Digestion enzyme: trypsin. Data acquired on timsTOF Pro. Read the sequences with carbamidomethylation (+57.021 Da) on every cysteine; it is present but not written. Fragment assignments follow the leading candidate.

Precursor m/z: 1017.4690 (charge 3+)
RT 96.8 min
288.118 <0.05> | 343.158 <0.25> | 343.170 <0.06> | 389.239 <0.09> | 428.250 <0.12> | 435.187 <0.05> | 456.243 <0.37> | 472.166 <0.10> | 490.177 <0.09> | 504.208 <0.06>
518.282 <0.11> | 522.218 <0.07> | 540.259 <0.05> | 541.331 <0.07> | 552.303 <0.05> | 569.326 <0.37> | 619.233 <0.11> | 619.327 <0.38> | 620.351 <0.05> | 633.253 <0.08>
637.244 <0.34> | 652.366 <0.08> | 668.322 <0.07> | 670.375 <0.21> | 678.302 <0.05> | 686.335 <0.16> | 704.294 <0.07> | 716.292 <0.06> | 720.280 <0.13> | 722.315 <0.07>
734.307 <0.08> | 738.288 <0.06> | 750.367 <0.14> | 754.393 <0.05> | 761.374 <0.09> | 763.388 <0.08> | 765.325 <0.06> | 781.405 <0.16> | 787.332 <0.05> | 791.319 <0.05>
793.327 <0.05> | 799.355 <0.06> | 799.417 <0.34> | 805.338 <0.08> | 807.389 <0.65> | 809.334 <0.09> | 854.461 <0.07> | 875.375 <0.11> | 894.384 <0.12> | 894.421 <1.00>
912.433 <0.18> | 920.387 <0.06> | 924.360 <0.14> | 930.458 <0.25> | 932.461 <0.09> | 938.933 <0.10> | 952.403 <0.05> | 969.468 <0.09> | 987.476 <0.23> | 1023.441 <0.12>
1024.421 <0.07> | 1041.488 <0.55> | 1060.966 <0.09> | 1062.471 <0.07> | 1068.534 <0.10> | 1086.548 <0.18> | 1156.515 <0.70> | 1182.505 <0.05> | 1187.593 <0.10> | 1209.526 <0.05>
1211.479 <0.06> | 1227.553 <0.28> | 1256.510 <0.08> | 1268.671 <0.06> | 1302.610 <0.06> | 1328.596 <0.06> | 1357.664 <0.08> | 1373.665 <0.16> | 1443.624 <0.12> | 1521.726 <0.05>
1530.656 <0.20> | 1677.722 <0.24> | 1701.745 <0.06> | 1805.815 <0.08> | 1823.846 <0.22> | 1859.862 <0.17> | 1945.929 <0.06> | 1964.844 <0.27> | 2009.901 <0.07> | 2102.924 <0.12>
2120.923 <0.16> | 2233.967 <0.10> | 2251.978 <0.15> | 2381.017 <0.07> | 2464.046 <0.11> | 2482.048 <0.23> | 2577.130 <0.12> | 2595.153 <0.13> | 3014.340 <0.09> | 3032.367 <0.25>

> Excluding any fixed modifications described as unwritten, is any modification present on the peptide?
None to report.

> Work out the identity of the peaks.
- 288.118: int TDA
- 343.158: b3
- 389.239: y3
- 428.250: a4
- 435.187: int TDAF
- 456.243: b4
- 518.282: y4
- 541.331: a5
- 552.303: b5-17
- 569.326: b5
- 619.327: y5
- 652.366: b6-18
- 670.375: b6
- 722.315: y13^2+
- 750.367: y6
- 781.405: b7-18
- 799.417: b7
- 807.389: y7
- 894.421: y8
- 930.458: b8
- 969.468: b9-18
- 987.476: b9
- 1023.441: y19-18^2+
- 1041.488: y9
- 1060.966: y20^2+
- 1068.534: b10-18
- 1086.548: b10
- 1156.515: y10
- 1182.505: y22-17^2+
- 1187.593: b11
- 1227.553: y11
- 1302.610: b12
- 1328.596: y12
- 1373.665: b13
- 1443.624: y13
- 1530.656: y14
- 1677.722: y15
- 1805.815: b17-18
- 1823.846: b17
- 1964.844: y18
- 2009.901: b19
- 2102.924: y20-18
- 2120.923: y20
- 2233.967: y21-18
- 2251.978: y21
- 2381.017: y22
- 2464.046: y23-18
- 2482.048: y23
- 2577.130: y24-18
- 2595.153: y24

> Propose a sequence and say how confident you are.
LNDILTEMGVTDAFSDTADFSGMTEELK
Est. probability: 0.99

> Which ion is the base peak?
The ion observed at m/z 894.421 is y8. It represents the last 8 residues (SGMTEELK), charge 1+.